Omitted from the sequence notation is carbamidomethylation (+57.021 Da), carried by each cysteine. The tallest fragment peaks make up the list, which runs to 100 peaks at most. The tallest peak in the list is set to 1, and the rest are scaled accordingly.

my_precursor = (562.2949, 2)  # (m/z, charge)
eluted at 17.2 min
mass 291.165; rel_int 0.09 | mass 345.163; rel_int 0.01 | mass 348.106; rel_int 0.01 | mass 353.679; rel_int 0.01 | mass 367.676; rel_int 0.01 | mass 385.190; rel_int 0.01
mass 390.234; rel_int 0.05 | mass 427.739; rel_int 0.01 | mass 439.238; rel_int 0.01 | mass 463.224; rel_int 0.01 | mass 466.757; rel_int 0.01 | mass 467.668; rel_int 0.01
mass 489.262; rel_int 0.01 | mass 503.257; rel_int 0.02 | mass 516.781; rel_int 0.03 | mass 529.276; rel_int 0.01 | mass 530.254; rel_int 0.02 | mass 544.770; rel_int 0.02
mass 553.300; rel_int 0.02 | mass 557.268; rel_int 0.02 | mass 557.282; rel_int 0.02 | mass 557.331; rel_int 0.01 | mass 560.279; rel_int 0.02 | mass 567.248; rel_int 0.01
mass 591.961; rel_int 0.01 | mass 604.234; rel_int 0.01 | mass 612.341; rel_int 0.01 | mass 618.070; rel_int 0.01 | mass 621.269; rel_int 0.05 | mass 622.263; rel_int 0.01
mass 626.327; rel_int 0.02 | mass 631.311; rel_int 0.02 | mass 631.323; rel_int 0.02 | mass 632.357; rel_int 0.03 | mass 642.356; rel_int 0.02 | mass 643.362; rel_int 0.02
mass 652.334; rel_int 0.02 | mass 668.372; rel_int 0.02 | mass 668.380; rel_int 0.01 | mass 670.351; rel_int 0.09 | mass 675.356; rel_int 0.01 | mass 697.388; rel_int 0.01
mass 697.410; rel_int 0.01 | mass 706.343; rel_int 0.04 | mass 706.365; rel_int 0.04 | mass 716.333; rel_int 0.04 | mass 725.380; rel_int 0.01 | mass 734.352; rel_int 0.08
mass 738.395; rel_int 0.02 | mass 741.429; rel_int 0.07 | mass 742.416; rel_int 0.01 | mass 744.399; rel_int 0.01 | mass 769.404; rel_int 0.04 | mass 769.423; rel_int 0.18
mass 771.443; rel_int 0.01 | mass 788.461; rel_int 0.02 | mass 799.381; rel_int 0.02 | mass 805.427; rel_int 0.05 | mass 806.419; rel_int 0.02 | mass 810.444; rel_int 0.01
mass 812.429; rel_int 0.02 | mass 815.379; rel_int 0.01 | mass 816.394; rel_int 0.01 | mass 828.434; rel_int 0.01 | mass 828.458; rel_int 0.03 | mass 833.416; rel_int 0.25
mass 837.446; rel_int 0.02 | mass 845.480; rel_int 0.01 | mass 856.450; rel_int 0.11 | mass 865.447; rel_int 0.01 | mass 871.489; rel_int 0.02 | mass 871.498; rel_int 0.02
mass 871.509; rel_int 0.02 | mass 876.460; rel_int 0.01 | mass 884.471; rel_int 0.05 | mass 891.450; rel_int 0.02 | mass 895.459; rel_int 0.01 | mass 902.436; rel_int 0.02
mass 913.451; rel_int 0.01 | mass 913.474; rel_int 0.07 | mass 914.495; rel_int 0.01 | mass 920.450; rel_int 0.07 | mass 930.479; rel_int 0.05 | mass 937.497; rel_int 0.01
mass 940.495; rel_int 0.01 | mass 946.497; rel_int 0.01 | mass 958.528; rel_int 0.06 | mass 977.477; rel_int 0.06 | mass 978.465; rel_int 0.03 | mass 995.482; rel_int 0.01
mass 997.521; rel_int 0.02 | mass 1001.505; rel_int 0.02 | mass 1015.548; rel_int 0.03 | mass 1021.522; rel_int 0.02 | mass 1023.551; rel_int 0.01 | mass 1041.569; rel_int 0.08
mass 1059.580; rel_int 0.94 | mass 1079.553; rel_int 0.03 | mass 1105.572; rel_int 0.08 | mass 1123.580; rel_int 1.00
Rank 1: TSM[Oxidation]REIVSGK (confidence 0.99)
Modified residues: oxidation on M3
Chemical formula: C45H82N14O17S
Calculated mass: 1122.5703 Da
Precursor mass error: +4.4 ppm
Share of listed intensity explained: 49%
Bond coverage: 7 of 9
Measured neutral mass: 1122.575 Da
Order not shown by the fragments: T1-M3
Ions assigned: 1123.580 = precursor | 833.416 = b7 | 769.423 = b7-CH4SO | 856.450 = b8-CH4SO | 291.165 = y3 | 670.351 = b6-CH4SO | 734.352 = b6 | 913.474 = b9-CH4SO | 920.450 = b8 | 977.477 = b9 | 958.528 = y9-CH4SO | 390.234 = y4 | 621.269 = b5 | 716.333 = b6-H2O | 632.357 = y6 | 902.436 = b8-H2O | 871.498 = y8-CH4SO | 557.268 = b5-CH4SO | 503.257 = y9-NH3²⁺ | 788.461 = y7 | 367.676 = b6²⁺ | 816.394 = b7-NH3 | 604.234 = b5-NH3 | 771.443 = y7-NH3

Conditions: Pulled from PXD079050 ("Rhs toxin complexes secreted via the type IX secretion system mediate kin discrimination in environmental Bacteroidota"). Organism: Chryseobacterium nematophagum. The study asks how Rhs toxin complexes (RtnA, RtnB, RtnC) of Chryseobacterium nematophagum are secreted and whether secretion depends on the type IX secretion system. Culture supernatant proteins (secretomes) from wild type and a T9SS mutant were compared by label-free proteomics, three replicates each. Experimental condition: material: culture supernatant (secreted proteins); time: overnight culture; extract: TCA precipitation. Proteins were subjected to digestion with trypsin. Spectrometer: timsTOF HT.